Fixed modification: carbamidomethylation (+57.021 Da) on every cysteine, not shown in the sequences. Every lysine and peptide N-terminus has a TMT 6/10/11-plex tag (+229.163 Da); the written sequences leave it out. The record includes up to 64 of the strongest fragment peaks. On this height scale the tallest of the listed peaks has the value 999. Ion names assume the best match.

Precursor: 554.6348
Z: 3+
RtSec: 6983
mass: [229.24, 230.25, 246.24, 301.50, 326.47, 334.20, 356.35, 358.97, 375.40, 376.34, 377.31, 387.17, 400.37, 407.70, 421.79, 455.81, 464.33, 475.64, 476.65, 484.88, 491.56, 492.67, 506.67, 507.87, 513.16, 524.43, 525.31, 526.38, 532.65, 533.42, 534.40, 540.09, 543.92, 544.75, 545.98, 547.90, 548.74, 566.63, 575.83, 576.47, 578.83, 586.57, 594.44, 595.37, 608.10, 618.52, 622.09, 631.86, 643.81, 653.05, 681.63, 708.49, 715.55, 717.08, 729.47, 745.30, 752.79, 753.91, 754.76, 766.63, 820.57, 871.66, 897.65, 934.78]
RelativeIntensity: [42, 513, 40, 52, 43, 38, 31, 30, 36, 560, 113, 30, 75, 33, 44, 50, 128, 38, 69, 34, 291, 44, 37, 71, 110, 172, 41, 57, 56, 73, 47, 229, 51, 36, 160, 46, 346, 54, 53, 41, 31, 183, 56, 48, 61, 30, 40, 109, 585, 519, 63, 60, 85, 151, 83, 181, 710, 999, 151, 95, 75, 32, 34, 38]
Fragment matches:
ion	m/z
y_1+	376.34
y_1+ iso1	377.31
b_2+	400.37
y_5++	421.79
y_2+	491.56
y_2+ iso1	492.67
precursor-H2O+++	548.74
b_8++	586.57
y_8++	631.86
b_9++	643.81
y_9++	681.63
y_4+	729.47
b_5+	820.57
Call: AVLFCLSEDK plus a sodium ion in place of a proton (+21.982 Da), site not determined
Conf.: 90%
Protein match: Cofilin-1 (Cfl1, P18760); Taxon: Mus musculus

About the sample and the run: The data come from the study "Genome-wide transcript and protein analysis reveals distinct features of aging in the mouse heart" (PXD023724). The sample was taken from Mus musculus. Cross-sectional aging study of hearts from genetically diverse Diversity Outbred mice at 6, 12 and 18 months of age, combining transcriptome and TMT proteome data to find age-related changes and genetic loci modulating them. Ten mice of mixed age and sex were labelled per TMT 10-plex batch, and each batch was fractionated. The sample: strain: Diversity Outbred; material: heart; mixed in run: 10 mice of ages 6, 12 and 18 months, both sexes. Digestion was done with trypsin. Fragmentation was carried out by CID, with Orbitrap Fusion as the instrument. MS2 resolution: low (0.5 m/z tolerance).